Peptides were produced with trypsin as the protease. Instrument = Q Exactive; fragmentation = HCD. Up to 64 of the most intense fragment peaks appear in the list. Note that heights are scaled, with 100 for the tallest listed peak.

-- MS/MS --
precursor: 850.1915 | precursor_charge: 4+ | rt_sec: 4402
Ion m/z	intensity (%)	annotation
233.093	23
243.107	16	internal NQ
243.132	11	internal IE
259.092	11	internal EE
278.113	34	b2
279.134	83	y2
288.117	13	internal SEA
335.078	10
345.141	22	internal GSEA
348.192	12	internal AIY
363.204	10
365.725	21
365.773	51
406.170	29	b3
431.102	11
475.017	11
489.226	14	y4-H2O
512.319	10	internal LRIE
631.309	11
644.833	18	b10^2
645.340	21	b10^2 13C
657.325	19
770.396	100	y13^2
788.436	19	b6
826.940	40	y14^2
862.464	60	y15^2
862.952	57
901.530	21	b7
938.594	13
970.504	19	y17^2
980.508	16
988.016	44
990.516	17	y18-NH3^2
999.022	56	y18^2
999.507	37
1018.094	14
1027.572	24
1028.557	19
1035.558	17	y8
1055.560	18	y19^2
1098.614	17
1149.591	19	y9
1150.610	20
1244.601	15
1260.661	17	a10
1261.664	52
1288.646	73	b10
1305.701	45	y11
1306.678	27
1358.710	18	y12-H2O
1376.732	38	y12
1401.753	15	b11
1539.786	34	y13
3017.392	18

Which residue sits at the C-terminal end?
The residue is tyrosine (Y).

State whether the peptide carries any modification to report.
No, nothing to report.

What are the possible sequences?
#1 YNQLLRIEEELGSEAIYAGVNFRKPVEPY	99%

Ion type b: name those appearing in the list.
b2, b3, b6, b7, b10 and b11.

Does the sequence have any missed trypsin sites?
The peptide has 2, after R6 and R23.

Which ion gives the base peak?
m/z 770.396 is labelled y13^2, which refers to the last 13 residues (YAGVNFRKPVEPY), charge 2+.

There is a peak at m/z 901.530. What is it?
The ion observed at m/z 901.530 is b7. It represents the first 7 residues (YNQLLRI), charge 1+.